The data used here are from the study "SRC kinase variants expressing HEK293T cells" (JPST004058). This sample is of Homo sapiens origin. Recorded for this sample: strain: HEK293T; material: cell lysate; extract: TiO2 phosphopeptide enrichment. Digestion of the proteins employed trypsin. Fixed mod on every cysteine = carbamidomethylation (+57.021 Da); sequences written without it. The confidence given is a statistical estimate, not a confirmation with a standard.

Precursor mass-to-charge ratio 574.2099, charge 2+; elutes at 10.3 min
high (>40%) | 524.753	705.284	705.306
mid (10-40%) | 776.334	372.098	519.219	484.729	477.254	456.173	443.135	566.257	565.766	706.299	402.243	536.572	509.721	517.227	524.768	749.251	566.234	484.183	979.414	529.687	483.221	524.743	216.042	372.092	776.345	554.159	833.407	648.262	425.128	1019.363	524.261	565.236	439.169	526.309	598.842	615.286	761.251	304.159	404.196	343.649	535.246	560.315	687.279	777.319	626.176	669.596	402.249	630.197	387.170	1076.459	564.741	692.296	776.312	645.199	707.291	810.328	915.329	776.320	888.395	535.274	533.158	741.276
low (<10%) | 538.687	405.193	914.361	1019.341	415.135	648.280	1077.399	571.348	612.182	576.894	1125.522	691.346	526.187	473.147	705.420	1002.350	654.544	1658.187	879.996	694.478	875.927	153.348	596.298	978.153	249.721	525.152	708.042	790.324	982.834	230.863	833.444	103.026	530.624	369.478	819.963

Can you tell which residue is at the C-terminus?
K, lysine.

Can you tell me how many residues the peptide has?
The peptide is 10 residues long.

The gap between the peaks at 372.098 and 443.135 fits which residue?
Difference 71.037, in line with alanine (A) (residue mass 71.037).

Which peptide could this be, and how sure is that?
AGY(ph)AGEDCPK (confidence 0.99)

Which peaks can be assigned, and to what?
216.042 is immonium Y(ph) | 372.092 is internal GY(ph)A | 372.098 is b3 | 387.170 is y3-NH3 | 404.196 is y3 | 415.135 is a4 | 425.128 is b4-H2O | 443.135 is b4 | 519.219 is y4 | 529.687 is y9-H2O++ | 538.687 is y9++ | 648.262 is y5 | 687.279 is y6-H2O | 705.284 is y6 | 776.320 is y7 | 1019.363 is y8

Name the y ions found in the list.
y3, y4, y5, y6, y7, y8 and y9.

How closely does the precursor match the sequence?
The calculated m/z is 574.2099, so the error is 0.0 ppm.

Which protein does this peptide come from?
Actin-like protein 6A (ACTL6A, O96019), residues 25 to 34; it is shared, with other genes numbering 1.

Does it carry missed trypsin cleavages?
The peptide contains none.